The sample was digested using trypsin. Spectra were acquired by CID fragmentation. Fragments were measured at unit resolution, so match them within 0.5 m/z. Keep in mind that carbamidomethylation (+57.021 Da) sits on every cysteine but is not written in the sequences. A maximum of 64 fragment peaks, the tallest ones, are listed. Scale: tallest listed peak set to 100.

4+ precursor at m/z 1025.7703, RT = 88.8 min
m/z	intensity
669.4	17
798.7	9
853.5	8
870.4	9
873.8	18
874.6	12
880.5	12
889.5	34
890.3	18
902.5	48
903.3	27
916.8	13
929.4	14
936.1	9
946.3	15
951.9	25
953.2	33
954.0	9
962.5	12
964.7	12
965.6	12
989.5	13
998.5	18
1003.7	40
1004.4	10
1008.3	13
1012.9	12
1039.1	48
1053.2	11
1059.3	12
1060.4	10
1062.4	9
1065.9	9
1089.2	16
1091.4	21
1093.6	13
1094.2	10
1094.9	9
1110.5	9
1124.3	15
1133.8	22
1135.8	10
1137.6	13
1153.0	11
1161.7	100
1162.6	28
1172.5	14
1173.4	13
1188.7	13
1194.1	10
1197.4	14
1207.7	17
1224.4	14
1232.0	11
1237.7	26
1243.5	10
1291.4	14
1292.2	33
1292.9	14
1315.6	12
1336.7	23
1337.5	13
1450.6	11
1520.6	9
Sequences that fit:
1. LLYECNPVAYIIEQAGGMATTGTQPVLDVKPESIHQR with an M+1 precursor [85%]
Mods: only the fixed ones
Monoisotopic mass: 4098.0554 Da
Explained intensity: 35%
Ion assignments:
889.5 → b15++
902.5 → y16++
953.2 → y17++
989.5 → b8
1003.7 → y18++
1039.1 → y19++
1093.6 → y9
1161.7 → y22++
1197.4 → y23++
1336.7 → b11
1337.5 → b11 isotope
1520.6 → y28++